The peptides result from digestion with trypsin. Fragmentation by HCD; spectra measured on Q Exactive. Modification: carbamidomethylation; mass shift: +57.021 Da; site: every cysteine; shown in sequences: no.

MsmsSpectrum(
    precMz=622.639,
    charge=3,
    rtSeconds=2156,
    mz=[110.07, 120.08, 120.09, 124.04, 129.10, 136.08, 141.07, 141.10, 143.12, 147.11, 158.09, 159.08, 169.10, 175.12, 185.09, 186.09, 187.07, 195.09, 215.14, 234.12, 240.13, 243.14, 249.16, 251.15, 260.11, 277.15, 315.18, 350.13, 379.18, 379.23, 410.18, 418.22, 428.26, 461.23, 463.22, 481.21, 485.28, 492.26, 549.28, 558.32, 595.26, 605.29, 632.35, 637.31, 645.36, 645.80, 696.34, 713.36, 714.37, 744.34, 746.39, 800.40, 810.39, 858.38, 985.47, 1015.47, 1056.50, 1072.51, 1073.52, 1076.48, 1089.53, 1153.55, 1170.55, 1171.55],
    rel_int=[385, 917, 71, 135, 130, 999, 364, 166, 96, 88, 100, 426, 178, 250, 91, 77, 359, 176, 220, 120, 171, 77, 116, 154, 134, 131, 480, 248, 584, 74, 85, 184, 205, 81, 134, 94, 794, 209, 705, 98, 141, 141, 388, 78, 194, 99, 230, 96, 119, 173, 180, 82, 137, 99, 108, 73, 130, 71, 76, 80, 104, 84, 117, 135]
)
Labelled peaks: 175.12: y1 +R; 379.18: y3 +GM[+15.9949]; 492.26: y4 +I; 549.28: y5 +G; 696.34: y6 +F; 810.39: y7 +N; 1153.55: y11; 645.80: y12++ +H; 187.07: b2 +GE; 350.13: b3 +Y; 463.22: b4 +L; 713.36: b6 +IH; 985.47: b9 +GTN; 1056.50: b10 +A; 1170.55: b11 +N; 158.09: y1-NH3; 315.18: y3-CH4SO; 428.26: y4-CH4SO; 485.28: y5-CH4SO; 632.35: y6-CH4SO; 159.08: a2; 186.09: NA internal; 195.09: HG internal; 249.16: YL-CO internal; 251.15: IH internal; 277.15: YL internal; 410.18: HGTN internal; 110.07: Imm-H; 120.08: Imm-F; 136.08: Imm-Y; 1171.55: b11 isotope
Ranked matches:
1) GEYLIHGTNANFGIGM[+15.9949]R - 0.99
Mods: oxidation on M16; Intensity explained: 68%; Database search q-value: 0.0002